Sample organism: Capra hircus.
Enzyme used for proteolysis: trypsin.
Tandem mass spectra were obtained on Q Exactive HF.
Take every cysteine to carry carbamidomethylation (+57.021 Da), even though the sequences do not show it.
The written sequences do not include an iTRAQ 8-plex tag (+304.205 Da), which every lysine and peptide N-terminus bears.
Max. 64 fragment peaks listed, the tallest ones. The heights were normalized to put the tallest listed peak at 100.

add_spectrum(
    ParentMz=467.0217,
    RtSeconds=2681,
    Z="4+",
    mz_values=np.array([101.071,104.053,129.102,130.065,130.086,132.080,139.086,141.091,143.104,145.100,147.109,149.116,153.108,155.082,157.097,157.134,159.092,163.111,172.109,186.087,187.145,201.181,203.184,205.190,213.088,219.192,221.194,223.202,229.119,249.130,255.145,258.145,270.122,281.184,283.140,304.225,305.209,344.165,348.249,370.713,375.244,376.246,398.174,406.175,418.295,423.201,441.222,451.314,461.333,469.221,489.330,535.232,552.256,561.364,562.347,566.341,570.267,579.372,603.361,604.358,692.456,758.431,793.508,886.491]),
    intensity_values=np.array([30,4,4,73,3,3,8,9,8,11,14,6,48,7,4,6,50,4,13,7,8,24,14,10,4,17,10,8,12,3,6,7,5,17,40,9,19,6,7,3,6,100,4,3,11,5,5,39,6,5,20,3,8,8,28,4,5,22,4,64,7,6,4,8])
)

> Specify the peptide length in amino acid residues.
11 residues.

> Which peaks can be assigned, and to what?
101.071,Imm-Q
159.092,Imm-W
283.140,internal-PGQ
305.209,whole tag
348.249,a1
376.246,b1
451.314,y1
461.333,a2
489.330,b2
561.364,y2-H2O
562.347,y2-NH3
570.267,internal-PGQWT
579.372,y2
604.358,b3
692.456,y3
758.431,b5
793.508,y4
886.491,b6

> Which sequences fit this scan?
ALDPGQWTIQK (99%)

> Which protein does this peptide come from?
Amine oxidase (LOC102168295, A0A452DSW4), residues 253 to 263.

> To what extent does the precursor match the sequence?
The theoretical m/z is 467.0240, which gives an error of -4.9 ppm.

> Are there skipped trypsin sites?
Zero missed sites.